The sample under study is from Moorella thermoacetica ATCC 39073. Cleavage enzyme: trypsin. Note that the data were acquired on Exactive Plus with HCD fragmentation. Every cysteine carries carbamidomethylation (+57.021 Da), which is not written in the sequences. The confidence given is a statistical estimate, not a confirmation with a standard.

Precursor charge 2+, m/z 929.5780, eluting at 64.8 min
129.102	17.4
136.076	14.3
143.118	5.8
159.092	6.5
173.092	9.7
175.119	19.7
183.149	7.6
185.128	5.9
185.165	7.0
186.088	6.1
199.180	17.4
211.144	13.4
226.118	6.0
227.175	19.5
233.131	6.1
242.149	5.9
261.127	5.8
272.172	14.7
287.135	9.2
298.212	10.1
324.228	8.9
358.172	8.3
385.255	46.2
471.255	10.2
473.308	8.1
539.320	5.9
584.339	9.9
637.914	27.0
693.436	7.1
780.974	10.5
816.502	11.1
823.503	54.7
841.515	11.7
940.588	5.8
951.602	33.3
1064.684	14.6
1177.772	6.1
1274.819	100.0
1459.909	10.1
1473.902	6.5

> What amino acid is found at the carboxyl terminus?
The residue is arginine (R).

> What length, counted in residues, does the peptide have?
The peptide is 17 residues long.

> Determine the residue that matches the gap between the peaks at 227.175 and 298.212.
Gap 71.037: alanine (A), residue mass 71.037.

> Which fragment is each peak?
173.092 is AT internal, 175.119 is y1, 183.149 is PL-CO internal, 185.128 is LA internal, 186.088 is GQ internal, 199.180 is a2, 211.144 is PL internal, 226.118 is QP internal, 227.175 is b2, 272.172 is y2, 287.135 is TGQ internal, 298.212 is b3, 324.228 is PLI internal, 358.172 is ATGQ internal, 385.255 is y3, 584.339 is b6, 637.914 is y11++, 693.436 is y12-NH3++, 780.974 is y14++, 816.502 is y15++, 823.503 is y7, 951.602 is y8, 1064.684 is y9, 1177.772 is y10, 1274.819 is y11, 1459.909 is y13, 1473.902 is b14

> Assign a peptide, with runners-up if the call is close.
1. ILATGQPLIKPLIDIPR 99%